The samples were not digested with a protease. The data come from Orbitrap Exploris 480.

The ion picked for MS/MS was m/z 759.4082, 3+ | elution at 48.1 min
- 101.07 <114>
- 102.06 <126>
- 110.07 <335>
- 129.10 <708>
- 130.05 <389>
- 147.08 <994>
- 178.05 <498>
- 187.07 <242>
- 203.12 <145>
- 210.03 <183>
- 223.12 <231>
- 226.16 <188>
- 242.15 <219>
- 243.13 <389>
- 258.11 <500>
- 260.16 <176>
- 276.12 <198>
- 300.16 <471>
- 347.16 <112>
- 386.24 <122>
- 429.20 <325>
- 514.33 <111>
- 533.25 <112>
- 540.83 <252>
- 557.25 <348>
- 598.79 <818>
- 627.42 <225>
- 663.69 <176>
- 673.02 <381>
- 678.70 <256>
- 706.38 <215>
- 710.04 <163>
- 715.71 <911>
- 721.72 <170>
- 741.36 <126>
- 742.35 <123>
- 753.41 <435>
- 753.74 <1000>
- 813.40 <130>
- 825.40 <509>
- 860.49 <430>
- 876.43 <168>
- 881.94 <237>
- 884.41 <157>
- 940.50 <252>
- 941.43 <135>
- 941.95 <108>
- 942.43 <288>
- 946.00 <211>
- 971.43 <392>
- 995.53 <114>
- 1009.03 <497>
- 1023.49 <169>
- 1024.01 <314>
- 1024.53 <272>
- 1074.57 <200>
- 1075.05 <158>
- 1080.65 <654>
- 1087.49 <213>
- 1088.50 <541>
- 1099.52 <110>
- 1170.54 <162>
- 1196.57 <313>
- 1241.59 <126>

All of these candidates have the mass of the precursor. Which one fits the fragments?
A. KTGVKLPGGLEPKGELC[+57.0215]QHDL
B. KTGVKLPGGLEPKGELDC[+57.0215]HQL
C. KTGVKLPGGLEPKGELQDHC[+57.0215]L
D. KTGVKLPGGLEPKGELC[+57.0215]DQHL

Result: B, KTGVKLPGGLEPKGELDC[+57.0215]HQL. Totals of matched b and y ions: 14 for A, 19 for B, 15 for C and 15 for D.

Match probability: 0.99
Matched peaks: 101.07 (Q immonium); 102.06 (E immonium); 110.07 (H immonium); 226.16 (internal PK); 242.15 (y2-H2O); 243.13 (y2-NH3); 260.16 (y2); 386.24 (b4); 514.33 (b5); 540.83 (b11²⁺); 557.25 (y4); 598.79 (y10²⁺); 627.42 (b6); 753.41 (precursor-H2O³⁺); 753.74 (precursor-NH3³⁺); 825.40 (y15²⁺); 860.49 (b17²⁺); 881.94 (y16²⁺); 940.50 (b18²⁺); 946.00 (y17²⁺); 971.43 (y8); 995.53 (y18²⁺); 1009.03 (b19²⁺); 1074.57 (y20²⁺); 1080.65 (b11); 1099.52 (y9); 1196.57 (y10)
Likely also present: DALEPEDLSQAAEQ [z=2] - 147.08 (y1); 187.07 (b2); 276.12 (y2); 300.16 (b3); 347.16 (y3); 429.20 (b4); 1087.49 (y10)